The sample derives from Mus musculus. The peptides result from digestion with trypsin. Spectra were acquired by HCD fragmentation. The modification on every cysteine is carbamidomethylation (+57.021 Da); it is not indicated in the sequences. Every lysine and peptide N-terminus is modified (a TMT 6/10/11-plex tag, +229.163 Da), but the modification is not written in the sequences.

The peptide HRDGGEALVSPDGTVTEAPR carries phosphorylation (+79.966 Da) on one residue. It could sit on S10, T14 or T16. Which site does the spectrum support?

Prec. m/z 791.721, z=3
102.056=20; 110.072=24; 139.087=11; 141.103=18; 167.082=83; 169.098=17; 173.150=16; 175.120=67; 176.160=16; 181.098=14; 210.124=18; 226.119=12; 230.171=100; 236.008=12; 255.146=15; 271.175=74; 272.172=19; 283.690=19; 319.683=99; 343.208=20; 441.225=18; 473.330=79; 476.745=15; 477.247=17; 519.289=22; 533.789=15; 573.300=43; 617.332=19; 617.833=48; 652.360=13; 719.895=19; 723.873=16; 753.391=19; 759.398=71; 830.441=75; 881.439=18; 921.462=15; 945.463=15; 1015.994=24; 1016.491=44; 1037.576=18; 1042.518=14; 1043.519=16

The ion evidence from y8 at 830.441, y9 at 945.463 and y10 at 1042.518 matches a modified S10 and not a modification on T14. Modification at S10 explains y5 at 573.300, y8 at 830.441 and y9 at 945.463; modification at T16 does not. The modified residue is S10: HRDGGEALVS[+79.9663]PDGTVTEAPR.

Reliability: 99%
Identified fragments: 175.120 y1, 272.172 y2, 343.208 y3, 573.300 y5, 830.441 y8, 945.463 y9, 1042.518 y10, 319.683 b3++, 881.439 b6, 441.225 b6++, 476.745 b7++, 255.146 y2-NH3, 617.332 b10-H3PO4++, 102.056 imm(E), 110.072 imm(H), 230.171 cleaved tag, 477.247 b7++ isotope, 1043.519 y10 isotope